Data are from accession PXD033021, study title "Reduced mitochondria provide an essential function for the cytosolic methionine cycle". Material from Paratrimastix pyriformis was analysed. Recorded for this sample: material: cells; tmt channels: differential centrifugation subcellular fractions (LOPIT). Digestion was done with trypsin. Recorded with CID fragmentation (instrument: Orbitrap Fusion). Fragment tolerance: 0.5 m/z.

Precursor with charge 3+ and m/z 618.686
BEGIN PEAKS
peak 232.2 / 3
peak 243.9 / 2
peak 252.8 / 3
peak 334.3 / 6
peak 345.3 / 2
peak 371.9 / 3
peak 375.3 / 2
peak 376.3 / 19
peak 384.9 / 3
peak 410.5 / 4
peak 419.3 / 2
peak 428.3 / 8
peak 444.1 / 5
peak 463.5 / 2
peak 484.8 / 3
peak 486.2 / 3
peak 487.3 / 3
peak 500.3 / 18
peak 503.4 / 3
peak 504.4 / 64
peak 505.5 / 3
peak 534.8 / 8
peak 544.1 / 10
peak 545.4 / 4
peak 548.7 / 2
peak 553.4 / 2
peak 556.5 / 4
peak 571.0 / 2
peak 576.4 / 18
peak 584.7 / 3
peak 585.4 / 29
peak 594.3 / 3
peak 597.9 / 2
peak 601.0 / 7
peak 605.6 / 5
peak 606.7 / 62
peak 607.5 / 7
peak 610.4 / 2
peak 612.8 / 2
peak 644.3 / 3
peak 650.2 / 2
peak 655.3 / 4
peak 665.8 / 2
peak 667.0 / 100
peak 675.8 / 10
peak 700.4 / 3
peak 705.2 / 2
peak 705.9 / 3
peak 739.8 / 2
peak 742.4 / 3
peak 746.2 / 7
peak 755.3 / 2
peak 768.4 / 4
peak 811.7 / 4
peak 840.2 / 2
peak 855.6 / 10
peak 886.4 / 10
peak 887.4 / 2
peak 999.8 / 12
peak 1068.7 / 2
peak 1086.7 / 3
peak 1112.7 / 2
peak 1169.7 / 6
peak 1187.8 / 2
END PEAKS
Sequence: (tmt)-LIDEWISTYQK(tmt) (prob. 99%)
Elemental formula: C81[13C]8H138N16[15N]2O24
Explained intensity: 63%
Cleavages seen: 7 of 10
Source protein: Dynein heavy chain 17 (PAPYR_7802, A0ABQ8UEL3)
Protein positions: 1170-1180
Species: Paratrimastix pyriformis
Stretches of unproven order: L1-E4
Fragment annotation: 252.8 y2++ | 334.3 y3++ | 376.3 y1+ | 384.9 y4++ | 428.3 y5++ or a2+ | 484.8 y6++ | 487.3 y2-NH3+ | 500.3 b6++ | 504.4 y2+ | 505.5 y2+ isotope | 544.1 b7++ | 585.4 b8-H2O++ | 594.3 b8++ | 667.0 b9-H2O++ | 675.8 b9++ | 700.4 b4+ | 768.4 y4+ | 855.6 y5+ | 886.4 b5+ | 887.4 b5+ isotope | 999.8 b6+ | 1068.7 b7-H2O+ | 1086.7 b7+ | 1169.7 b8-H2O+ | 1187.8 b8+